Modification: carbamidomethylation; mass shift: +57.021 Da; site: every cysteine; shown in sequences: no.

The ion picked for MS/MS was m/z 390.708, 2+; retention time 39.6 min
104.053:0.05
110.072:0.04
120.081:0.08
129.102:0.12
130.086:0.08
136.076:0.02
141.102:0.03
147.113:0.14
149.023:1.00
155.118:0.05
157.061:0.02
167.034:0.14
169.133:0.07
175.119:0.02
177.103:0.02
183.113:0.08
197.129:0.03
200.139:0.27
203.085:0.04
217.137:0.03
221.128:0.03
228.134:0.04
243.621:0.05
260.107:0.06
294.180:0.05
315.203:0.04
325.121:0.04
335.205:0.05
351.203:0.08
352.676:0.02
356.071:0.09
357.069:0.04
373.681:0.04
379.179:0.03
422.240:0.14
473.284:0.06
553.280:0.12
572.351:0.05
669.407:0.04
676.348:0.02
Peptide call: NLMAGFK
Match confidence: confident
Lower-ranked matches: none
Molecular formula: C35H57N9O9S
Neutral mass: 779.401 Da
Ions assigned: [(104.053, "immonium M"), (120.081, "immonium F"), (129.102, "y1-H2O"), (130.086, "y1-NH3"), (147.113, "y1"), (200.139, "a2"), (228.134, "b2"), (260.107, "internal MAG"), (294.180, "y2"), (351.203, "y3"), (422.240, "y4"), (553.280, "y5")]

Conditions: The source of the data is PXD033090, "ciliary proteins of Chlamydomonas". Derived from Chlamydomonas reinhardtii. Conditions of this sample: strain: 21gr (CC-1690, mt+); genotype: wild type; material: cilia. The peptides come from proteins digested with trypsin. Run on Q Exactive HF, fragmented with HCD.